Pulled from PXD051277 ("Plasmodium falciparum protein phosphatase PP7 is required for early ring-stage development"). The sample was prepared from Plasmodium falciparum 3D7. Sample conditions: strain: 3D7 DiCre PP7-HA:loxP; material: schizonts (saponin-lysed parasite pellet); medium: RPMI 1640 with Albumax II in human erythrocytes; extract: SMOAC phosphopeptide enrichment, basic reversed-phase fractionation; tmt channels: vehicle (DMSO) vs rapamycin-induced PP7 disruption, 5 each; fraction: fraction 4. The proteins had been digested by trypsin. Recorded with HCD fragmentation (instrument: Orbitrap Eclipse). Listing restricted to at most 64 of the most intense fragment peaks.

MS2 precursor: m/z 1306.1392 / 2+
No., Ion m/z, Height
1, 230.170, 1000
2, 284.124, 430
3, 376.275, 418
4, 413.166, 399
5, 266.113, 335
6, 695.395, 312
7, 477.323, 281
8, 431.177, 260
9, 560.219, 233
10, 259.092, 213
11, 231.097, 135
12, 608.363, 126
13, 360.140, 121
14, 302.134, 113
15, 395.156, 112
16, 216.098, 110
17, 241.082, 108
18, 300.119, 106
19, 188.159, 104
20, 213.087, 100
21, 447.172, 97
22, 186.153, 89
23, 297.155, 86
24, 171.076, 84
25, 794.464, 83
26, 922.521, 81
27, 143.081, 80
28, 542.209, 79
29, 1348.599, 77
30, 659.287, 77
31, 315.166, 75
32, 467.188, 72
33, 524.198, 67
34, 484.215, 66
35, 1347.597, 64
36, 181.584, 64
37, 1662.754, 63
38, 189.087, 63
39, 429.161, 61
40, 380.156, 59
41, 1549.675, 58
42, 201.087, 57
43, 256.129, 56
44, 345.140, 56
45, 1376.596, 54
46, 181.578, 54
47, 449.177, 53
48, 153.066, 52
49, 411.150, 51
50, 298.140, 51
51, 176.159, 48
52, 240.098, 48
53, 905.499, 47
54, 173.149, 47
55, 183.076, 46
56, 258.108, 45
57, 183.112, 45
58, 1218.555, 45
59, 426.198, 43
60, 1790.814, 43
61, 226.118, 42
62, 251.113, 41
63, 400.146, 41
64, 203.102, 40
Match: [Acetyl]-ASTEEVSQERSENSIQVSMTK[TMT6plex], confident
Chemical formula: C103[13C]4H180N29[15N]O43S | Calculated monoisotopic mass: 2610.2646 Da | Precursor mass error: -0.3 ppm | Bond coverage: 11 of 20 | Protein: Endonuclease ALBA3 (ALBA3, Q8IJX8) | Organism: Plasmodium falciparum | Neutral mass: 2610.264 Da | Order not fixed by the main ion series: A1-S2, S7-I15
What each peak is: 183.076 b2-18, 201.087 b2, 230.170 tag ion, 284.124 b3-18, 297.155 int(VSQ-18), 302.134 b3, 315.166 int(VSQ), 345.140 int(SQE), 360.140 int(TEE), 376.275 y1, 413.166 b4-18, 431.177 b4, 447.172 int(STEE), 477.323 y2, 542.209 b5-18, 560.219 b5, 608.363 y3, 659.287 b6, 695.395 y4, 794.464 y5, 905.499 y6-17, 922.521 y6